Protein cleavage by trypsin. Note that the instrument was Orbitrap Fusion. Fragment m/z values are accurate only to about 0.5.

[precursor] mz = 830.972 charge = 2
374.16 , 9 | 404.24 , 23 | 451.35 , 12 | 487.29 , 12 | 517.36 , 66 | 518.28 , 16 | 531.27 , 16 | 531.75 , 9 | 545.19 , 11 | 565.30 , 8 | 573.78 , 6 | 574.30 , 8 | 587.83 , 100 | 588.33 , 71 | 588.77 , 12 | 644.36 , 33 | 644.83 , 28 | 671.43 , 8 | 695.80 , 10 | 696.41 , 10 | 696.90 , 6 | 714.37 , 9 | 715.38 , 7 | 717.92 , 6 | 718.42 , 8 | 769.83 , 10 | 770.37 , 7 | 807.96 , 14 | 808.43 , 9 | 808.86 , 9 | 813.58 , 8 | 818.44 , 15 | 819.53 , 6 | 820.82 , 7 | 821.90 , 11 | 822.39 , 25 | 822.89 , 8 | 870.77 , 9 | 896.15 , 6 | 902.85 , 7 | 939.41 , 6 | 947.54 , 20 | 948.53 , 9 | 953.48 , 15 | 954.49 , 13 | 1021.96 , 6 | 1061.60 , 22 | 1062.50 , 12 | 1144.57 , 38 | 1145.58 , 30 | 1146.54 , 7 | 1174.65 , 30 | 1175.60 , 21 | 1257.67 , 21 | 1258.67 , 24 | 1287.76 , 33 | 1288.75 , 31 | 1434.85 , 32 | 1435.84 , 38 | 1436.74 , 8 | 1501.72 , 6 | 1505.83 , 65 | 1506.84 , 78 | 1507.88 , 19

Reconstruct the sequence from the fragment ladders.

The 2+ precursor ion, m/z 830.972, has neutral mass 1659.929 Da.

y series read C-terminus first; origin at water plus a proton (19.018):
y? 374.16: +355.14 = an unresolved gap
y? 487.29: +113.13 = L/I
y? 714.37: +227.08 = a gap that could be A + R, or L/I + N, or Q + V
y? 1144.57: +430.20 = an unresolved gap
y? 1257.67: +113.10 = L/I
Subtracting the last y ion from MH+: 403.27 = V with the terminal +304.21

b ladder (N-terminus first), start = proton (1.007):
b1 404.24: +403.23 = V with the terminal +304.21
b2 517.36: +113.12 = L/I
b4 671.43: +154.07 = a gap that could be G + P
b5 818.44: +147.01 = F
b6 947.54: +129.10 = E
b7 1061.60: +114.06 = N
b8 1174.65: +113.05 = L/I
b9 1287.76: +113.11 = L/I
b10 1434.85: +147.09 = F
b11 1505.83: +70.98 = A
What is left from the last b ion to MH+ less water: 137.10 = H

From these steps alone: [TMTpro]-VL<gap 154.07>FENLLFAH. Each L may be isoleucine.

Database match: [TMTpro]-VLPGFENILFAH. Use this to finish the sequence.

PG weighs 154.074, for the gap of 154.07.
The whole peptide comes to 1659.931 Da, against 1659.929 measured.

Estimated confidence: confident, 99%
Identified fragments: 374.16 = y_3 | 487.29 = y_4 | 714.37 = y_6 | 1144.57 = y_10 | 1257.67 = y_11 | 404.24 = b_1 | 517.36 = b_2 | 671.43 = b_4 | 818.44 = b_5 | 947.54 = b_6 | 1061.60 = b_7 | 1174.65 = b_8 | 1287.76 = b_9 | 1434.85 = b_10 | 1505.83 = b_11 | 696.41 = y_6-18 | 821.90 = prec-18^2+ | 518.28 = b_2 M+1 | 819.53 = b_5 M+1 | 948.53 = b_6 M+1 | 1062.50 = b_7 M+1 | 1145.58 = y_10 M+1 | 1175.60 = b_8 M+1 | 1288.75 = b_9 M+1